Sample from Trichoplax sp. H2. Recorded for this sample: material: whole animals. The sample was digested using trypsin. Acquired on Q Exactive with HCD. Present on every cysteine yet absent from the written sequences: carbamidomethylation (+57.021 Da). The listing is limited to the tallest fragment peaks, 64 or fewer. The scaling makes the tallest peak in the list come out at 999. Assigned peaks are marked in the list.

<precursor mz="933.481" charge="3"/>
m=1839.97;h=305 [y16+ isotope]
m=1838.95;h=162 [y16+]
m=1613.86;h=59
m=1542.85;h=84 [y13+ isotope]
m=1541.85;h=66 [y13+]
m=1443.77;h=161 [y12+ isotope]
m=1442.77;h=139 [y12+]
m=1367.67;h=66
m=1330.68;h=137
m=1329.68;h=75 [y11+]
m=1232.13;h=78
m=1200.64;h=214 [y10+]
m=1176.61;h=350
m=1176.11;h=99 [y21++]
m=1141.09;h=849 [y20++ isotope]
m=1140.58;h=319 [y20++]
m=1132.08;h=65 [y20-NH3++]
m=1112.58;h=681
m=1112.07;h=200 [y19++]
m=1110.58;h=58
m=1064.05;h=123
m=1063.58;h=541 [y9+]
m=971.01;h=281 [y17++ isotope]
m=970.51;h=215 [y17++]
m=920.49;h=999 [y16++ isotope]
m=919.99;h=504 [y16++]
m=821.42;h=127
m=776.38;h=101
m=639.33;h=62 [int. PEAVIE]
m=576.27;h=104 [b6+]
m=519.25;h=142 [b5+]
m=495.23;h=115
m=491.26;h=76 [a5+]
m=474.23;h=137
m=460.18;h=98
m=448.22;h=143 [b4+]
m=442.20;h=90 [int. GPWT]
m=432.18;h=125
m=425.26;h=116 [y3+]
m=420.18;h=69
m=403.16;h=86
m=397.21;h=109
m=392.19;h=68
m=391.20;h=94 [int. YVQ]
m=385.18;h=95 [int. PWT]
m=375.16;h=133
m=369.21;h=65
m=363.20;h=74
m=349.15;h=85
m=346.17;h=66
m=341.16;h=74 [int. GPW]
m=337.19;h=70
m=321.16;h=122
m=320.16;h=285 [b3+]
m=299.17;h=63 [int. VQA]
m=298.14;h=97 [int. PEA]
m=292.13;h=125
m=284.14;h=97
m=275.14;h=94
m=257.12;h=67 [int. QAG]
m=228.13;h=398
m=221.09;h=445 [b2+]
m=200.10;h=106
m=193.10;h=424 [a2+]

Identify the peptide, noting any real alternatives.
GYVQAGPWTPEAVIEHPEAVLELHR
Reliability: high, 99%